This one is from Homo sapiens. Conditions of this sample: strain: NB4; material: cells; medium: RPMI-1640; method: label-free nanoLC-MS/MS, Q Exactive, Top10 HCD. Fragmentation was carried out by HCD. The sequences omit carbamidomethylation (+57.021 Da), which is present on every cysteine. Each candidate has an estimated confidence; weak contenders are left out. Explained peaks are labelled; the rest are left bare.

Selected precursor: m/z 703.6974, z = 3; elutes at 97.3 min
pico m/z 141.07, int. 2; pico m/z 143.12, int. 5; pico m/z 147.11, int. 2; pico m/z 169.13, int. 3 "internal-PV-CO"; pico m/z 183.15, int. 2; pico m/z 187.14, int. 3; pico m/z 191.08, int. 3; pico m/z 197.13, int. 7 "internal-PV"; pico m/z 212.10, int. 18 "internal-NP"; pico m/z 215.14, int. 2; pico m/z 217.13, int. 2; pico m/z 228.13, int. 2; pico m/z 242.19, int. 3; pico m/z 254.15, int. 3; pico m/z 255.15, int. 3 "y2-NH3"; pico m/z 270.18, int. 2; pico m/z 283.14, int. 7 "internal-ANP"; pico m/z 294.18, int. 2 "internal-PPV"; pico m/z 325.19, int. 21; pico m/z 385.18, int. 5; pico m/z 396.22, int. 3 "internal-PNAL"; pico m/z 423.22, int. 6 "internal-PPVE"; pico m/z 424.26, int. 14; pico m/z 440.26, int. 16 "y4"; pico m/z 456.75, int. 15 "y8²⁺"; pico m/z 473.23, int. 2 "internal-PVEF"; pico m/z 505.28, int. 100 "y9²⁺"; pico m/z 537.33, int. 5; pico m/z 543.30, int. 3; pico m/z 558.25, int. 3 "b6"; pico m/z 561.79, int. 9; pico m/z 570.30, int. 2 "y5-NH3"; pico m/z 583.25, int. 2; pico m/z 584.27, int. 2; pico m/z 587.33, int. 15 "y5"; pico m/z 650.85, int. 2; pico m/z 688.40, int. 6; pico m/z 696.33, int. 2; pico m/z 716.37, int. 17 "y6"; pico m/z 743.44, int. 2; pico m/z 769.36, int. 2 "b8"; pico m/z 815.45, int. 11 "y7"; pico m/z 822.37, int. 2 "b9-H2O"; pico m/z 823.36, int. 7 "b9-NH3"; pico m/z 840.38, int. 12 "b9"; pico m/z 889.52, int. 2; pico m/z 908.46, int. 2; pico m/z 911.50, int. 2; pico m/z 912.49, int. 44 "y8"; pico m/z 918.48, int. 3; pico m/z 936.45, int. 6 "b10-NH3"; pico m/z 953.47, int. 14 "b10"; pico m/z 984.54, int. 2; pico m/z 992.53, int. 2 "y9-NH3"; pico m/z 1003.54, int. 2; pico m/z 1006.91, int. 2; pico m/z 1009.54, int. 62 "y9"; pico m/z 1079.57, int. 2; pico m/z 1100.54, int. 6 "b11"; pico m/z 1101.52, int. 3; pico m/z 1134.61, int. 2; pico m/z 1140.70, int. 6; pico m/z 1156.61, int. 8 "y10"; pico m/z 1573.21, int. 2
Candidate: SGIDANPNALFPPVEFPAPR [confident, 99%]
Modified residues: none
Monoisotopic mass: 2108.0691 Da
Precursor error: +0.6 ppm
Intensity explained: 74%
Source protein: Fatty acid synthase (FASN, P49327)
Species: Homo sapiens
Neutral mass: 2108.070 Da